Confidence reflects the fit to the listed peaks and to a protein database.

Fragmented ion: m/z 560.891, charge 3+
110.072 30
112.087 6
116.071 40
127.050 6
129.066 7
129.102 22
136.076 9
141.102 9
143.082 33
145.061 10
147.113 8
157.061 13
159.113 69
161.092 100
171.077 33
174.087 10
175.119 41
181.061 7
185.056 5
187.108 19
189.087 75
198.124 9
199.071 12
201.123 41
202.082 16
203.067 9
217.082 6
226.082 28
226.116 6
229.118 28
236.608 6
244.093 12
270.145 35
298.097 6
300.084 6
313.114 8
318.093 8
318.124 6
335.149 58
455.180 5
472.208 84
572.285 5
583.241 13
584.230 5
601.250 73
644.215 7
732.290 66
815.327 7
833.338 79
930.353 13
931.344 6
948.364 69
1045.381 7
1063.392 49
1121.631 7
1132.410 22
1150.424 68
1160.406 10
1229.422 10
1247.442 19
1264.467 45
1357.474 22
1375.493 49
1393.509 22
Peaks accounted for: 161.092 a2, 472.208 y3, 833.338 y6, 189.087 b2, 601.250 y4, 159.113 int SV-CO, 948.364 y7, 1150.424 y9, 732.290 y5, 335.149 y2, 1375.493 y11-H2O, 1063.392 y8, 1264.467 y10, 175.119 y1, 201.123 int VE-CO, 270.145 b3-H2O, 171.077 b2-H2O, 110.072 imm H, 226.082 int EN-H2O, 229.118 int VE, 1132.410 y9-H2O, 1393.509 y11, 1247.442 y10-NH3, 187.108 int SV, 202.082 int NS, 930.353 y7-H2O, 583.241 y4-H2O, 244.093 int EN, 199.071 int DT-H2O, 174.087 int NS-CO, 203.067 int SD, 318.093 int SDD, 815.327 y6-H2O, 1045.381 y8-H2O, 931.344 y7-NH3, 217.082 int DT, 236.608 y3++, 300.084 int SDD-H2O, 112.087 imm R-NH3, 298.097 int HC[Carbamidomethyl], 318.124 y2-NH3, 185.056 int SD-H2O, 455.180 y3-NH3
Rank 1: TSVENSDDTMEHC[Carbamidomethyl]R (secure, 99%)
Modified residues: carbamidomethylation on C13
Formula: C63H101N21O29S2
Theoretical neutral mass: 1679.6515 Da
Matched intensity: 84%
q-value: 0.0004
Order taken from the database: T1-S2

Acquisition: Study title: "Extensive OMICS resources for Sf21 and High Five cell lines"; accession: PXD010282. Species in the dataset: Spodoptera frugiperda and Trichoplusia ni. Sample details: strain: Sf21; material: cells; extract: tryptic peptides, high pH reversed-phase prefractionated; method: MaxQuant Andromeda peak list, HCD FTMS. The peptides come from proteins digested with trypsin. Fragments with a clear isotope pattern were recalculated as singly charged ions.